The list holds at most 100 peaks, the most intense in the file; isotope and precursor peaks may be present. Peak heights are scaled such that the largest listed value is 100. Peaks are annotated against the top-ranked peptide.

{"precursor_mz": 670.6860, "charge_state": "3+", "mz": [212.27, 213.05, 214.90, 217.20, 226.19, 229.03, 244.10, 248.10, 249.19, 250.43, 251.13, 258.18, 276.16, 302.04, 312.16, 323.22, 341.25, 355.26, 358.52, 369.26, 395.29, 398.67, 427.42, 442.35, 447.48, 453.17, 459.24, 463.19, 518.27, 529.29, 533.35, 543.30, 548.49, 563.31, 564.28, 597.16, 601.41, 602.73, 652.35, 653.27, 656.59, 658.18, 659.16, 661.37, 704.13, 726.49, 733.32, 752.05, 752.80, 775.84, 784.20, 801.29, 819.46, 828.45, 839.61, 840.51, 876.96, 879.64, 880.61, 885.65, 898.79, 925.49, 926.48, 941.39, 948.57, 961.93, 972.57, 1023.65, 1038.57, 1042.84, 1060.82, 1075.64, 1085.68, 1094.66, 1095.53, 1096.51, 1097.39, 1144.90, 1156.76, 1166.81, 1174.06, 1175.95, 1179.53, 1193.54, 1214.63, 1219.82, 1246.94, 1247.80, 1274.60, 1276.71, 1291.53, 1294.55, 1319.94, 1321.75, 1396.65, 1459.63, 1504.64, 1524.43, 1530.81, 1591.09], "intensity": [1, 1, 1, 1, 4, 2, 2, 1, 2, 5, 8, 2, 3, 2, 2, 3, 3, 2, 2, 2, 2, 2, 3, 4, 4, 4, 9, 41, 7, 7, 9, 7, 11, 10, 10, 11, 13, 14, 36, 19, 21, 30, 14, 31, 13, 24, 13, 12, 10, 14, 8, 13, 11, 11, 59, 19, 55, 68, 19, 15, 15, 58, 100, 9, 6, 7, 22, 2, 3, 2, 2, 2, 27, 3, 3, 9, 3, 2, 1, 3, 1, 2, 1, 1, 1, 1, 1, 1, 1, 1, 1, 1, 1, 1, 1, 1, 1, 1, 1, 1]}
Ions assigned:
276.16 y2+
518.27 y4+
341.25 y5++
828.45 y6+
925.49 y7+
463.19 y7++
1038.57 y8+
1166.81 y9+
726.49 y12++
775.84 y13++
819.46 y14++
876.96 y15++
926.48 y16++
961.93 y17++
658.18 b7+
972.57 b10+
1085.68 b11+
543.30 b11++
355.26 b4-H2O+
442.35 b5-H2O+
656.59 b13-H2O++
659.16 b7+ iso1
Candidates:
#1 SAVDSVVADKLPFYLEEK (99%)
Modified residues: none
Molecular formula: C92H144N20O30
Theoretical neutral mass: 2009.0357 Da
Precursor error: +0.2 ppm
Share of listed intensity explained: 45%
Bonds covered: 14 of 17
Measured neutral mass: 2009.036 Da
Order not fixed by the main ion series: A8-D9, L15-E16, E17-K18

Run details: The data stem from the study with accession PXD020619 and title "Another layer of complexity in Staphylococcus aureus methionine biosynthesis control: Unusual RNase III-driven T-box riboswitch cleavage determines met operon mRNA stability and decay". Sample organism: Staphylococcus aureus subsp. aureus str. Newman. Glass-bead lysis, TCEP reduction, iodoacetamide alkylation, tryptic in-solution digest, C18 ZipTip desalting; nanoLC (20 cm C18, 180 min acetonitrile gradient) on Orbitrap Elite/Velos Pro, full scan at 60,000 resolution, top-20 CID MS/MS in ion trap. Sample conditions: strain: Newman; material: cells; medium: chemically defined medium without methionine; treatment: methionine addition after methionine deprivation; dose: 10 mM methionine. Proteolytic enzyme: trypsin. Low-resolution MS/MS; allow 0.5 m/z on fragment masses.